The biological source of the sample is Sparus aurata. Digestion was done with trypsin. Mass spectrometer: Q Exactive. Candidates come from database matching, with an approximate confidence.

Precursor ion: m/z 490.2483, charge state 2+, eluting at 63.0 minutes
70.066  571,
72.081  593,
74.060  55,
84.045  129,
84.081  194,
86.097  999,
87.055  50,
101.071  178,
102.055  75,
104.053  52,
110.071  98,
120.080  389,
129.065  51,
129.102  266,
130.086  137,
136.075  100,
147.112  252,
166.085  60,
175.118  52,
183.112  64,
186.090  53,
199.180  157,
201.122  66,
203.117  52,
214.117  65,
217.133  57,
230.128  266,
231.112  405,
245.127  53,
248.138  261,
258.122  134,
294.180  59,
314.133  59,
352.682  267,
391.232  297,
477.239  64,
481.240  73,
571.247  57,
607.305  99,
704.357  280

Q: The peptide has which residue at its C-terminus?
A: The residue is lysine (K).

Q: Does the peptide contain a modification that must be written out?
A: None to report.

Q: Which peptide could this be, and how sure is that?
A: QFPSEPFK (0.99)

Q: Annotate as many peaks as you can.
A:
70.066,immonium P
84.045,immonium E-18
84.081,immonium K-17
101.071,a1
102.055,immonium E
120.080,immonium F
129.102,y1-18
130.086,y1-17
147.112,y1
217.133,internal FP-28
245.127,internal FP
248.138,a2
258.122,b2-18
294.180,y2
314.133,internal PSE
352.682,y6^2
391.232,y3
481.240,parent-18^2
571.247,b5-18
607.305,y5
704.357,y6

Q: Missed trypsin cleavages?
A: None were missed.

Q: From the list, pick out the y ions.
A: y1, y2, y3, y5 and y6.

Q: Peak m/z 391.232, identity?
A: At m/z 391.232 the ion is y3, which denotes the last 3 residues (PFK), charge 1+.

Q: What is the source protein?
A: Aspartate--tRNA ligase, cytoplasmic (DARS1, A0A671XKG4), residues 361 to 368.